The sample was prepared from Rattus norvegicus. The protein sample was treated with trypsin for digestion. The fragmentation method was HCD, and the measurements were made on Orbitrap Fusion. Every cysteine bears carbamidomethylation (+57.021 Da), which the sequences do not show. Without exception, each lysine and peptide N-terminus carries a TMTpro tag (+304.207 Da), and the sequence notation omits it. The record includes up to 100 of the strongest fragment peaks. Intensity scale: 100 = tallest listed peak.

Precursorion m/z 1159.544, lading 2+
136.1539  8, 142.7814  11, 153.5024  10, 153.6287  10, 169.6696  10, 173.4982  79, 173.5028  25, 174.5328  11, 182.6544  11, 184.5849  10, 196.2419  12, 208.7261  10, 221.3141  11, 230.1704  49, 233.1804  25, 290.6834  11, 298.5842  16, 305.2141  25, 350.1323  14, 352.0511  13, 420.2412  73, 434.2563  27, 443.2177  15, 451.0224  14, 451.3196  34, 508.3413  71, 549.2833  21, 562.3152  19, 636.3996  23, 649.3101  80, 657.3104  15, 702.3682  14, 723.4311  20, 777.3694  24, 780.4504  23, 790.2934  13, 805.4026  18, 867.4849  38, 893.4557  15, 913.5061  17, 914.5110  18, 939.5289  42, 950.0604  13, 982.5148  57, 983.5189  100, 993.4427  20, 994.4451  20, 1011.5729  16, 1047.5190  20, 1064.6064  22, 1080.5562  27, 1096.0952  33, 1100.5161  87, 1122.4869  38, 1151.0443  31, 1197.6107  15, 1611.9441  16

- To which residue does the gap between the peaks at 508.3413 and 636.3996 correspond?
  With a residue mass of 128.0586, glutamine (Q) matches the gap of 128.0583.

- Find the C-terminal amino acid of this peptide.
  Lysine (K).

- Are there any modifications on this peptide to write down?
  No, there is none to report.

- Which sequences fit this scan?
  DNDGASEEAEESGSQGK
Chance of being right: 0.99
Next best: -

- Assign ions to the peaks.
  - 305.21: cleaved tag
- 420.24: b1
- 451.32: y1
- 508.34: y2
- 636.40: y3
- 649.31: b3
- 723.43: y4
- 777.37: b5
- 780.45: y5
- 867.48: y6
- 993.44: b7
- 994.45: b7+i
- 1122.49: b8

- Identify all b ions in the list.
  b1, b3, b5, b7 and b8.

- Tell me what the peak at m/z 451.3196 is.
  m/z 451.3196 represents y1, namely the last residue (K), charge 1+.

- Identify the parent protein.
  protein-serine/threonine phosphatase (Ppm1b, A0A0G2K7Q5), residues 394 to 410.

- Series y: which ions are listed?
  y1, y2, y3, y4, y5 and y6.